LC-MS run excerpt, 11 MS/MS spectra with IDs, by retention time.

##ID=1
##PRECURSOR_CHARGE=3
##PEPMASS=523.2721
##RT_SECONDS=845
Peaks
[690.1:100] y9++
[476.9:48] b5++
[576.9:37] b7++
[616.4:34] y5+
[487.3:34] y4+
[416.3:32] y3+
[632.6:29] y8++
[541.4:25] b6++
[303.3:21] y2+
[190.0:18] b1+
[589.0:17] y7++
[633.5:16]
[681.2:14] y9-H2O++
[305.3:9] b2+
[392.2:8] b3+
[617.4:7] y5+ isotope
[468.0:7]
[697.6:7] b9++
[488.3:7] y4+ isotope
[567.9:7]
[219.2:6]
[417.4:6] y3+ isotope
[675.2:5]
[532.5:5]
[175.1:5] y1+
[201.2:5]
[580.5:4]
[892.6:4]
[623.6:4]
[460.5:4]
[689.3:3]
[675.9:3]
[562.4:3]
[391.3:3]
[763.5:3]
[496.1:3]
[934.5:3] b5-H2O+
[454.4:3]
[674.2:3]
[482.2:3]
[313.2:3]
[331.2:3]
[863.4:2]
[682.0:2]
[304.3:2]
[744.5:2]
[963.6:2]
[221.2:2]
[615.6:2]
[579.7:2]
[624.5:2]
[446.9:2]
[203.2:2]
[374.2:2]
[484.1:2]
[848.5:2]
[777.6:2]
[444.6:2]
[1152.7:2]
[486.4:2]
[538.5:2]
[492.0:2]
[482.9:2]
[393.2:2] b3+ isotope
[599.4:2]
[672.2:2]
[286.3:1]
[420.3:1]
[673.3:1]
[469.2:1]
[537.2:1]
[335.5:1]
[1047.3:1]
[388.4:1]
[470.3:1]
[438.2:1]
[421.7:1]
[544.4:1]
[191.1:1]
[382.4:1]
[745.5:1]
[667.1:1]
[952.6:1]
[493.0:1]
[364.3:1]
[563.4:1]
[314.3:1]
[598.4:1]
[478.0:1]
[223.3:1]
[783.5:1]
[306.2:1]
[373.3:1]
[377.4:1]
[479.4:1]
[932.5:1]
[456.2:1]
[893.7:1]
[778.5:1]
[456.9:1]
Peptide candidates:
#1 [+42.0106]-M[+15.9949]DSQK[+304.2054]EALQR, firm

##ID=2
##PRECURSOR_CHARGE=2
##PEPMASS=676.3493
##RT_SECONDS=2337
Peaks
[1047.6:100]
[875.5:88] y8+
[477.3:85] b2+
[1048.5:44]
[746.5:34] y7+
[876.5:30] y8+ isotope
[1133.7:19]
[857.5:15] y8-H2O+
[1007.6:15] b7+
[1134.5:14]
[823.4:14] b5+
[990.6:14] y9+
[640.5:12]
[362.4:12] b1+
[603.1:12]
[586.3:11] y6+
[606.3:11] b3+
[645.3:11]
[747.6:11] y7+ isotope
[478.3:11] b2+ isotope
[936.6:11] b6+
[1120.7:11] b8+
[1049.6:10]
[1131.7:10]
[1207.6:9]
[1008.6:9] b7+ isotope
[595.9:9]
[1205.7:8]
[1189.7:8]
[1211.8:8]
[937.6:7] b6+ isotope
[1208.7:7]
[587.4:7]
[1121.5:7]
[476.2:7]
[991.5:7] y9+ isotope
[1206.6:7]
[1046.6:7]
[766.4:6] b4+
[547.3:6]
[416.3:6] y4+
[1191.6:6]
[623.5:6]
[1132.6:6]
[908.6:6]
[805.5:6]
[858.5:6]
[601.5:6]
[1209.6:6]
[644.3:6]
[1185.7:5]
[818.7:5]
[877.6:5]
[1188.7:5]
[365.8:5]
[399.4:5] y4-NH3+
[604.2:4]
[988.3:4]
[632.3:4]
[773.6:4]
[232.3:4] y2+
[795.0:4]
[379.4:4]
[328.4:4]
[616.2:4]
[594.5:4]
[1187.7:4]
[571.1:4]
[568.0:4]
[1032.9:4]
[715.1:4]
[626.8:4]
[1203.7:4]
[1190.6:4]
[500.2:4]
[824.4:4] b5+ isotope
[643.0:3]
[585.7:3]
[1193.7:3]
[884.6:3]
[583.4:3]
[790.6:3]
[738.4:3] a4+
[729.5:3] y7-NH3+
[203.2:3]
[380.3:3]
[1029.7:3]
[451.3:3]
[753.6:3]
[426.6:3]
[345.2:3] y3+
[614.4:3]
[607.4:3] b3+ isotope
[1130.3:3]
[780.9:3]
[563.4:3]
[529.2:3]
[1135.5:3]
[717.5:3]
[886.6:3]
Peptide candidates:
#1 [+304.2054]-GDEC[+57.0215]GLALGR, firm

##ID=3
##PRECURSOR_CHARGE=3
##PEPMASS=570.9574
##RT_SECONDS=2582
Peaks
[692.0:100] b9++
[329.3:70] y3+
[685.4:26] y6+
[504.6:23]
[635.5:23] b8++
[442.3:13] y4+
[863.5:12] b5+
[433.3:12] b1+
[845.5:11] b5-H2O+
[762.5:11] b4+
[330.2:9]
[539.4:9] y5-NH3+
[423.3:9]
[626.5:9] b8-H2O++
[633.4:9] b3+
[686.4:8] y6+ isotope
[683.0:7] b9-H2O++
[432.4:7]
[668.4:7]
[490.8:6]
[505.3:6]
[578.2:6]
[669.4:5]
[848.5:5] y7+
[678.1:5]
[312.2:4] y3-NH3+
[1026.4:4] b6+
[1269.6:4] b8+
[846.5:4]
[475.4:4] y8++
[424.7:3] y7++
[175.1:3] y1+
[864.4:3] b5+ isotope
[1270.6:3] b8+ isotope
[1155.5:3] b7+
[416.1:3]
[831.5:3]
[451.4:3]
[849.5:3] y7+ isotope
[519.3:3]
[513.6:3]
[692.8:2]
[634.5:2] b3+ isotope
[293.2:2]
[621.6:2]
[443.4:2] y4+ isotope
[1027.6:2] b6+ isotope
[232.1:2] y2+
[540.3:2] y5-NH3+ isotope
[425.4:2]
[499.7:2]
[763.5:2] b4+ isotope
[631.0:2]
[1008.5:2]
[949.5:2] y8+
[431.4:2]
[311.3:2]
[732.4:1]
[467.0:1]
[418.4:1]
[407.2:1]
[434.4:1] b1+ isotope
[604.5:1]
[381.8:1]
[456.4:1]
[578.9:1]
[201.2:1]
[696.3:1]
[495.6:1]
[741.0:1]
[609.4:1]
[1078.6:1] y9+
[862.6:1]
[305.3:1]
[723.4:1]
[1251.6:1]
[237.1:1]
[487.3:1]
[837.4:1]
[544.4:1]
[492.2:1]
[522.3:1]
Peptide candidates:
#1 [+304.2054]-QAEETYENIPGR, firm

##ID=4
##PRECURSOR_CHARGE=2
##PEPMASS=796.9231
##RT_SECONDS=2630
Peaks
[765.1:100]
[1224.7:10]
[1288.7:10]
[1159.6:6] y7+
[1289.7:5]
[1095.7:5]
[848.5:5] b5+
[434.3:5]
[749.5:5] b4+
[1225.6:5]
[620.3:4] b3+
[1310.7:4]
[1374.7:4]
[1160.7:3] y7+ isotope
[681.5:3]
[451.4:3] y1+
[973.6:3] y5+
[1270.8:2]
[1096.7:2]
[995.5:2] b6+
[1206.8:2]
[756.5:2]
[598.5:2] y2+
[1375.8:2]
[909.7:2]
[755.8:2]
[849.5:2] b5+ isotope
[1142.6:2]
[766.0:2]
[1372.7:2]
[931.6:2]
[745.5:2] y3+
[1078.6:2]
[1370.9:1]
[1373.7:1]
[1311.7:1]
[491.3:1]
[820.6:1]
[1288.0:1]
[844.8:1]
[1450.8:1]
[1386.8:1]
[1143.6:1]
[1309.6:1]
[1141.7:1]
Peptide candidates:
#1 [+304.2054]-EGEEVM[+15.9949]FK[+304.2054], good

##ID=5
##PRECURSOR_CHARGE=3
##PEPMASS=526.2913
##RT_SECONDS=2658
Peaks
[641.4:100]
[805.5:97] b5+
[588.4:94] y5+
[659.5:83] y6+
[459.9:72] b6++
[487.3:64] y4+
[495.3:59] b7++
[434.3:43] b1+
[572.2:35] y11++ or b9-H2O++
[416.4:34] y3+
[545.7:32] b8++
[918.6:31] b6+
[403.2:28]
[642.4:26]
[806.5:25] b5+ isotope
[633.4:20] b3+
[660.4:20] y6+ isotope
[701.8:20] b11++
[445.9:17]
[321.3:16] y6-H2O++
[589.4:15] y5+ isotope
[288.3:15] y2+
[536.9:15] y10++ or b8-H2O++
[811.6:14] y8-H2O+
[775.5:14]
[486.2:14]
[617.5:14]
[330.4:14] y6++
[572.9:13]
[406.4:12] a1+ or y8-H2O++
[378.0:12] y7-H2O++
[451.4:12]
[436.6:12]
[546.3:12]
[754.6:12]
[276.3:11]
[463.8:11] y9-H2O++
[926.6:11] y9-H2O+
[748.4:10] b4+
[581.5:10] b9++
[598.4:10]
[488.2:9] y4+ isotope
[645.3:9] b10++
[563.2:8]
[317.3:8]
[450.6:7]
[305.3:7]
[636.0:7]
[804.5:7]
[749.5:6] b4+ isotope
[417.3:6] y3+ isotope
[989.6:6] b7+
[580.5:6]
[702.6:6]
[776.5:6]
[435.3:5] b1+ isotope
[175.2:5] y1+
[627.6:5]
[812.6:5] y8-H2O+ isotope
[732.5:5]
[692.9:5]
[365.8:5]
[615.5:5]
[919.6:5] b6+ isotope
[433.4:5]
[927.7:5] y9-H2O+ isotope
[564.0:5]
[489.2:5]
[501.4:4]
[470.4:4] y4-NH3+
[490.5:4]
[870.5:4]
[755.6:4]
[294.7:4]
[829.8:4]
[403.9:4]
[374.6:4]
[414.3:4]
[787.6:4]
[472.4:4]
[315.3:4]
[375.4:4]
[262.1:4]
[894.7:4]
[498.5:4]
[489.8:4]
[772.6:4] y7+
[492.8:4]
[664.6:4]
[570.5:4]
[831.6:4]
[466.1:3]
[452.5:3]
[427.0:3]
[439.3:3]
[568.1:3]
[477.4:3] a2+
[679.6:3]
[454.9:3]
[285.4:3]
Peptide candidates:
#1 [+304.2054]-EAQDGLATAQLR, firm

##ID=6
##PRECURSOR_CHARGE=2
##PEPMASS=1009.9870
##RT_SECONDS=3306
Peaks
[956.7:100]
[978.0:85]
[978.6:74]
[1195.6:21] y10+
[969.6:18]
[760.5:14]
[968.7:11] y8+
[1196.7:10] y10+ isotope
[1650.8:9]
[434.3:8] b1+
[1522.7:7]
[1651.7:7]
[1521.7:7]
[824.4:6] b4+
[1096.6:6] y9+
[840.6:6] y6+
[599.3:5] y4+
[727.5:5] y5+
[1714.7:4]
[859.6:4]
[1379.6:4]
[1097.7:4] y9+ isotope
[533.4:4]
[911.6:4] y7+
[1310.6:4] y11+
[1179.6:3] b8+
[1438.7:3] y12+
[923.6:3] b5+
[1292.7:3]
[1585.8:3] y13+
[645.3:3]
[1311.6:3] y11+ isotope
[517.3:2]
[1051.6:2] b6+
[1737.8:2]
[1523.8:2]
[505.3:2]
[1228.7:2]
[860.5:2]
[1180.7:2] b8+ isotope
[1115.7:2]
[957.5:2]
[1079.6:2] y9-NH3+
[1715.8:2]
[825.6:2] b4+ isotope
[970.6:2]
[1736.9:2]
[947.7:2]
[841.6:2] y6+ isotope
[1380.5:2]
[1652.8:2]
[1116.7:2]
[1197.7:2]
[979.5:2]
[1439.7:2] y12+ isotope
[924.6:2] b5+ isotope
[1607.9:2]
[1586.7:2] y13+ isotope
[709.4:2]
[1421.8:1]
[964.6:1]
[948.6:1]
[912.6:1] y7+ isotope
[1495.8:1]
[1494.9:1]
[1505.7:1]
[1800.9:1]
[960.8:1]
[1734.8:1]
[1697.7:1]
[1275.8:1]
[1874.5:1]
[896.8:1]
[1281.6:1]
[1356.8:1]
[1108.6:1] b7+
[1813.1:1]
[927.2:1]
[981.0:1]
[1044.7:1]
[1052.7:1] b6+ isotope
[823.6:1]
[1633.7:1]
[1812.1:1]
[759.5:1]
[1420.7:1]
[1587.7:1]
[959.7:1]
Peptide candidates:
#1 [+304.2054]-EM[+15.9949]QDVQGALQC[+57.0215]YTR, good

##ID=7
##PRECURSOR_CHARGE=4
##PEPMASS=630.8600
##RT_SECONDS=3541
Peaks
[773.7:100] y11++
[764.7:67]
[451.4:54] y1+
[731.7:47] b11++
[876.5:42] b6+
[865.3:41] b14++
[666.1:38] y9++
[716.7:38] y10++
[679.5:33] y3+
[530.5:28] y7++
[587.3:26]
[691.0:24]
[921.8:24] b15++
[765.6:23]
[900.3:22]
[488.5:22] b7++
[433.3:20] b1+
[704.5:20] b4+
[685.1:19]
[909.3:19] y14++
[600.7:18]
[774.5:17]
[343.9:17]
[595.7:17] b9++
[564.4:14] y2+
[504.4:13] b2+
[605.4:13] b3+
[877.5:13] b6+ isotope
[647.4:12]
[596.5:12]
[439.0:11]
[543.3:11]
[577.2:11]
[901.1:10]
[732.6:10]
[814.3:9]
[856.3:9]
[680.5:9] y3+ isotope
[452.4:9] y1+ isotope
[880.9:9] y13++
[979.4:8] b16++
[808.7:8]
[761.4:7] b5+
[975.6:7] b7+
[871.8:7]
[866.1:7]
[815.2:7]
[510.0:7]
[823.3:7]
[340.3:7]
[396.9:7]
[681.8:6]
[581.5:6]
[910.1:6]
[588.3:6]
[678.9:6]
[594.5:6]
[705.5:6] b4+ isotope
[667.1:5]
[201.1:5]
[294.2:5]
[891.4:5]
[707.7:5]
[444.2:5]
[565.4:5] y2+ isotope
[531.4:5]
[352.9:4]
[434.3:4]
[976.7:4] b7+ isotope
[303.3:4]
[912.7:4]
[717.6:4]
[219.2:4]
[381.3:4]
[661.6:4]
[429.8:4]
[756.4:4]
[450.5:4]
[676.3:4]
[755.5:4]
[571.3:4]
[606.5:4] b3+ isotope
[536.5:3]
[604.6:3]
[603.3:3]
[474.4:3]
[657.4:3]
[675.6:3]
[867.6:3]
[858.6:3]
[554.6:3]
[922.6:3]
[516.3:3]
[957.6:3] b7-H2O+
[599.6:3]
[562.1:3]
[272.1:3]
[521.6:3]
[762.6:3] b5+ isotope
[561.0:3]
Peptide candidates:
#1 [+304.2054]-QATVGDVNTDRPGLLDLK[+304.2054], firm

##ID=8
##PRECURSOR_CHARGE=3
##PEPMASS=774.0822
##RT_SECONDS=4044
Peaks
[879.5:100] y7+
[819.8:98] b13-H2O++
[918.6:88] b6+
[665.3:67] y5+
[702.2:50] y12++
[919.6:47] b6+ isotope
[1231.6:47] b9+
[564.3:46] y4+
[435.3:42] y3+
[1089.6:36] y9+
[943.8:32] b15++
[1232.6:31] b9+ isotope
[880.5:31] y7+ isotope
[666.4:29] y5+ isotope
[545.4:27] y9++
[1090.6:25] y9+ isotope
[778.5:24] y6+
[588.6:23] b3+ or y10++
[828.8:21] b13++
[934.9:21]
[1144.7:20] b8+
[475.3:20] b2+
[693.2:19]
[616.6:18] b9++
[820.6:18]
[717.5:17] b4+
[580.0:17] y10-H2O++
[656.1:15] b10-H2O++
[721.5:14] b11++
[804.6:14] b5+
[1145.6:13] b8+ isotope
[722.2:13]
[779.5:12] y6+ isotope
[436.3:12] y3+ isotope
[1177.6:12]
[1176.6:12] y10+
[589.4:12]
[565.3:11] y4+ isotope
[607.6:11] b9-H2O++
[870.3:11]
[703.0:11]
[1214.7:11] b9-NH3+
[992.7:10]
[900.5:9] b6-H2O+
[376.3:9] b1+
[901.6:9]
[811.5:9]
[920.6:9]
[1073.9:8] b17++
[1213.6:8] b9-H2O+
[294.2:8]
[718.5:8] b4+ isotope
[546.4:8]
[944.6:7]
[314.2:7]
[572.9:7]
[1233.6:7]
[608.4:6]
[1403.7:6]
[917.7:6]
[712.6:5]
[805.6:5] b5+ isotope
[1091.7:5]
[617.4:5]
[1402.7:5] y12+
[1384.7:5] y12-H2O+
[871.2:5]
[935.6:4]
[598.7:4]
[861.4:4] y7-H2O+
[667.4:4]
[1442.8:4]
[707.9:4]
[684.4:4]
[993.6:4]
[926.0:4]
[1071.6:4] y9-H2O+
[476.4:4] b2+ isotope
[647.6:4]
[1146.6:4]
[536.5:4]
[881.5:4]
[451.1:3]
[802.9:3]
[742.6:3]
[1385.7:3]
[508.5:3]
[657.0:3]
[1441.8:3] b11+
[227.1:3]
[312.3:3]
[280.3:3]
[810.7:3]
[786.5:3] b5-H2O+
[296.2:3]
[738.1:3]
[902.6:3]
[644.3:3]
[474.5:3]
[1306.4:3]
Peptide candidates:
#1 [+304.2054]-AVLESNPESPITITEPYR, firm

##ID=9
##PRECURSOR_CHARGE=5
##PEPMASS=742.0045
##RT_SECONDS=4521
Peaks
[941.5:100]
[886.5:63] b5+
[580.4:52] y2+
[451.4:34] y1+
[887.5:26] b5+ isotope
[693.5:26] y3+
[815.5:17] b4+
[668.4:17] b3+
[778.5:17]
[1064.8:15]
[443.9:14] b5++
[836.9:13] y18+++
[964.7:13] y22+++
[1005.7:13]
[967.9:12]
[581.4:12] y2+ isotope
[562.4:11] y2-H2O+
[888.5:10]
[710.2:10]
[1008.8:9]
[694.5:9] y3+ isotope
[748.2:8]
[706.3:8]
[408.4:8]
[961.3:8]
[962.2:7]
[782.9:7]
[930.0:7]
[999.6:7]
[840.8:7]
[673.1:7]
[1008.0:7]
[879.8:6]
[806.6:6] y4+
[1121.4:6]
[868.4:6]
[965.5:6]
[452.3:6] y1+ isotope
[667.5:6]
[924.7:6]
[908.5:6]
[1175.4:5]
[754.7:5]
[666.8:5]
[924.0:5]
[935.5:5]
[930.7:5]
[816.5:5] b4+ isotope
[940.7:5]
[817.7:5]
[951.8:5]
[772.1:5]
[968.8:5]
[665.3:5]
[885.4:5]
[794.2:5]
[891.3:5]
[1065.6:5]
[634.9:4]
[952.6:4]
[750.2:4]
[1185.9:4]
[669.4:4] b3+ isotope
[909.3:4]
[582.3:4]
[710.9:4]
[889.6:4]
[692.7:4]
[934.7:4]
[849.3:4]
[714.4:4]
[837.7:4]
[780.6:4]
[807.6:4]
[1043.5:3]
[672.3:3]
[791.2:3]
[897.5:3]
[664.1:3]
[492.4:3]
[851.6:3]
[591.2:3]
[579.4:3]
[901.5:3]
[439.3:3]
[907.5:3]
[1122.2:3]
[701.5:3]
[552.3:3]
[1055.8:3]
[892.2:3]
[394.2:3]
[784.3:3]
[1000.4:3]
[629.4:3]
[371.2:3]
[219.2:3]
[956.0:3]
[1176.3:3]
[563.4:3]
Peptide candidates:
#1 [+304.2054]-SM[+15.9949]EFAPSEGAGTQDSTK[+304.2054]PLEVLLLEK[+304.2054], firm

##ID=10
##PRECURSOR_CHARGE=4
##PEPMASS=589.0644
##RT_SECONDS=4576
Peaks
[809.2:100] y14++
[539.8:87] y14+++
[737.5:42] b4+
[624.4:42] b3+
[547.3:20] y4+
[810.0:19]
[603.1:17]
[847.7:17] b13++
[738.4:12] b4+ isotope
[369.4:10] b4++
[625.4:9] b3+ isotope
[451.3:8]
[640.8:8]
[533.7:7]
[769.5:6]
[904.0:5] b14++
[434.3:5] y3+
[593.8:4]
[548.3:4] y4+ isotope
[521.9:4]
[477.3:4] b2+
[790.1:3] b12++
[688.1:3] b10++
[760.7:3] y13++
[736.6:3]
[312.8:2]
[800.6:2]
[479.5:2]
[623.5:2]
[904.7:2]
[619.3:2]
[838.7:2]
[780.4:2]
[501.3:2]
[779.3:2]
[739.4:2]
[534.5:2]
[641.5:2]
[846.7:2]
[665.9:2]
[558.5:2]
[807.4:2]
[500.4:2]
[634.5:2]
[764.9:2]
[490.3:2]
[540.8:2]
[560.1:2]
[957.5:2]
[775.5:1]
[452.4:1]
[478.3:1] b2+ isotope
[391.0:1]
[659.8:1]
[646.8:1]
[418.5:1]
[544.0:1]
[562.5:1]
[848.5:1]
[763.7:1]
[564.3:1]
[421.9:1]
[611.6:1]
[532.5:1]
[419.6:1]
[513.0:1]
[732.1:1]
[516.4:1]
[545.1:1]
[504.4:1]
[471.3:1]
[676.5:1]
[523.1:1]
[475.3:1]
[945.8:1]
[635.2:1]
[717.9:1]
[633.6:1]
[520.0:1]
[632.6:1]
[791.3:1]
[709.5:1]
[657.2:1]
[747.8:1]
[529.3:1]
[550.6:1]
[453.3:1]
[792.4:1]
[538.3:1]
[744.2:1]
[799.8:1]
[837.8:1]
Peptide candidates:
#1 [+304.2054]-GDFIPGLRVDGM[+15.9949]DILC[+57.0215]VR, firm

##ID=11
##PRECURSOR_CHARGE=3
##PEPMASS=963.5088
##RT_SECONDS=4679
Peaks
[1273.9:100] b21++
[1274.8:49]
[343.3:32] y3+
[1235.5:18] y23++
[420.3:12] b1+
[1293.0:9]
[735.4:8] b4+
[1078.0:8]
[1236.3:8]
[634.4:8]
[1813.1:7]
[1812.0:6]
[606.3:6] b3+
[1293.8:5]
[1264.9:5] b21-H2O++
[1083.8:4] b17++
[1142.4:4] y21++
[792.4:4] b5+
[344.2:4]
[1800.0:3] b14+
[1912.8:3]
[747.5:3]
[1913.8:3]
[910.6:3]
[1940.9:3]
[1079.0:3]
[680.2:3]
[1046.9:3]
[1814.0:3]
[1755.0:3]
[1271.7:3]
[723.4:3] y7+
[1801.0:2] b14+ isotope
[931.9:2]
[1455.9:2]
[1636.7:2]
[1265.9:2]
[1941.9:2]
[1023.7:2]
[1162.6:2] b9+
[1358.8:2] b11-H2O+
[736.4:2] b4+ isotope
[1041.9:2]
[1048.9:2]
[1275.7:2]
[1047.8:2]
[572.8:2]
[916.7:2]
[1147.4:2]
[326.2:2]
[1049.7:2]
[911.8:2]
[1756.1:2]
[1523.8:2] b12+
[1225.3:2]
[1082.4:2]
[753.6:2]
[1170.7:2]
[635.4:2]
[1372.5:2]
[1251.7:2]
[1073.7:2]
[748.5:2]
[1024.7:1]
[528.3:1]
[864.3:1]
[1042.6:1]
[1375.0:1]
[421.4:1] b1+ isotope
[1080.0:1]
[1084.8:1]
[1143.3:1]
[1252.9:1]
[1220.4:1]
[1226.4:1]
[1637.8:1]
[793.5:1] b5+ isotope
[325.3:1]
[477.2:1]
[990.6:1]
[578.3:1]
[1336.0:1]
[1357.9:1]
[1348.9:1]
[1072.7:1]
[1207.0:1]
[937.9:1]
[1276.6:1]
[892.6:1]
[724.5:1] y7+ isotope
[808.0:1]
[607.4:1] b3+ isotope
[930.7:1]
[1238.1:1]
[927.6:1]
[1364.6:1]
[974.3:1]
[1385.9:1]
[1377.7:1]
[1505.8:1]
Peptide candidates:
#1 [+304.2054]-DGEEGPTTALTFLYLPRPPADPAR, firm

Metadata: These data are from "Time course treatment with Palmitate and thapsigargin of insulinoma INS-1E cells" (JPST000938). The sample material stems from Rattus rattus. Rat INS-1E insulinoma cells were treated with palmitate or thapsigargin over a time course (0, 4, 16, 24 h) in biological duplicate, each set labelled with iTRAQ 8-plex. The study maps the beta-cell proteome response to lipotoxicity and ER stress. The sample: material: INS-1E insulinoma cells; strain: INS-1E. Proteins were digested with trypsin. The measurements used LTQ Orbitrap Velos as the mass spectrometer and CID for fragmentation. Fragment masses are of low resolution, good to about 0.5 m/z.